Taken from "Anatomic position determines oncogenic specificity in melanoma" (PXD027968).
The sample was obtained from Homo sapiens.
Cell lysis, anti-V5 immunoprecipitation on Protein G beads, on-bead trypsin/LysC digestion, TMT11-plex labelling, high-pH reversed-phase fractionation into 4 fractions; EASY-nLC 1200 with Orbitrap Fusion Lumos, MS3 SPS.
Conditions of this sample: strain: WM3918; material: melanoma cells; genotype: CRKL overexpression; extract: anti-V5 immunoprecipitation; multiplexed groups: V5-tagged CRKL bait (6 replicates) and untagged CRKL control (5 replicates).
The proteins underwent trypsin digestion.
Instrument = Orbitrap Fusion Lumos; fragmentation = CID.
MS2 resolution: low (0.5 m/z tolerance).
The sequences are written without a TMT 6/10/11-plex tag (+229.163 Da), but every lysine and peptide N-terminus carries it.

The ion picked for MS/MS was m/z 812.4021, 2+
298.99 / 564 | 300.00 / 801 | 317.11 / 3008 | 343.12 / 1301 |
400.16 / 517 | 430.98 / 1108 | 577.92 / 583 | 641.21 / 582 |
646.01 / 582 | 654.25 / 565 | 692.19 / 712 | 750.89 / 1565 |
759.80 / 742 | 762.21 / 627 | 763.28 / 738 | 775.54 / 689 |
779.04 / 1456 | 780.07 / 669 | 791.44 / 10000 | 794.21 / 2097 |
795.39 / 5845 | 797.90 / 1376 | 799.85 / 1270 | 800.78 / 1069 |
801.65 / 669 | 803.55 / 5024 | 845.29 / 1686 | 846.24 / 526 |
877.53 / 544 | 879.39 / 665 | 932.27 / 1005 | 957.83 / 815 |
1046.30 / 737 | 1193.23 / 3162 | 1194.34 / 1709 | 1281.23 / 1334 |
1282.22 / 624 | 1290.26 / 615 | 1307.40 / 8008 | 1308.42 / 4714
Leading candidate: IGPGSGFSNFNPNS
Probability correct: 99%
Chemical formula: C69[13C]4H107N18[15N]O23
Theoretical neutral mass: 1622.7892 Da
Share of listed intensity explained: 58%
Cleavages seen: 8 of 13
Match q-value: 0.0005
Observed mass: 1622.790 Da
Order not shown by the fragments: P3-S5, G6-F7, P12-S14
Fragment assignments: y3 = 317.11; y4 = 430.98; y5 = 577.92; y6 = 692.19; y7 = 779.04; y13 = 1281.23; b1 = 343.12; b2 = 400.16; b5 = 641.21; b7 = 845.29; b8 = 932.27; b9 = 1046.30; b10 = 1193.23; b11 = 1307.40; y3-H2O = 298.99; y3-NH3 = 300.00; y7-NH3 = 762.21; b11-NH3 = 1290.26; precursor-H2O(2+) = 803.55; y7 M+1 = 780.07; b7 M+1 = 846.24; b10 M+1 = 1194.34; y13 M+1 = 1282.22; b11 M+1 = 1308.42